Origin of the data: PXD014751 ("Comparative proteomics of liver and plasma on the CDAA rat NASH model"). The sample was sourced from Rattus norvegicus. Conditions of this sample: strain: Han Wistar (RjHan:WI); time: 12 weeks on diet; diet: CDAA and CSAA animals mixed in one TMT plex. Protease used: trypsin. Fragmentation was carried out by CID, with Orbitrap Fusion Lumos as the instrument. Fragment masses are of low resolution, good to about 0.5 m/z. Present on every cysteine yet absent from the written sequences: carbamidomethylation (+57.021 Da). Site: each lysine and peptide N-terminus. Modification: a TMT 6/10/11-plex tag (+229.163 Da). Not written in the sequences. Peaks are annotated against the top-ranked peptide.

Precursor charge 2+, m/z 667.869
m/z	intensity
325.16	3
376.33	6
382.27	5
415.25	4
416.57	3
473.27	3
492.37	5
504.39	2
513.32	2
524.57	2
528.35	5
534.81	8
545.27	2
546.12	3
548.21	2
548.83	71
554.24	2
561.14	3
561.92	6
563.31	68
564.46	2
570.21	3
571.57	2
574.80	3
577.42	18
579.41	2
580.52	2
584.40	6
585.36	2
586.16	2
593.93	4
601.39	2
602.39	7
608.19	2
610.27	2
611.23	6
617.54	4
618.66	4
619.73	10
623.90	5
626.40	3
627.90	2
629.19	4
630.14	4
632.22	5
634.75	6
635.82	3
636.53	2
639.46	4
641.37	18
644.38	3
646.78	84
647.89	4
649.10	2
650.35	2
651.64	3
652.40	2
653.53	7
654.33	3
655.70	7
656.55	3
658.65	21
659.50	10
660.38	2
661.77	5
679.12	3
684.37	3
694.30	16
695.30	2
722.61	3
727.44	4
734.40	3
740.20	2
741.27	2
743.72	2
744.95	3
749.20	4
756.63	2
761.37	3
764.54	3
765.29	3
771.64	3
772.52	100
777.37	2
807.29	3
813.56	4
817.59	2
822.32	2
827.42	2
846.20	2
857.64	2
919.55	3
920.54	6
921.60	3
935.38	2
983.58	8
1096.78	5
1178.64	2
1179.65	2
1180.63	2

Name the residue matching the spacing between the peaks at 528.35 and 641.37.
Peak-to-peak difference 113.02; matches leucine or isoleucine (L/I), residue mass 113.08.

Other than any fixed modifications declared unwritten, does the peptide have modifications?
No, there is none to report.

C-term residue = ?
Y (tyrosine).

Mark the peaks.
* 415.25 = b2
* 528.35 = b3
* 563.31 = y5
* 564.46 = y5 iso1
* 641.37 = b4
* 658.65 = parent-H2O^2
* 694.30 = y6
* 695.30 = y6 iso1
* 772.52 = b5
* 920.54 = y8
* 921.60 = y8 iso1
* 983.58 = b7

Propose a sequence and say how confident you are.
GQILMPNIGY
Match confidence: 0.99

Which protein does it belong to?
Large ribosomal subunit protein eL32 (Rpl32, P62912), residues 51 to 60; it is shared, with other genes numbering 3.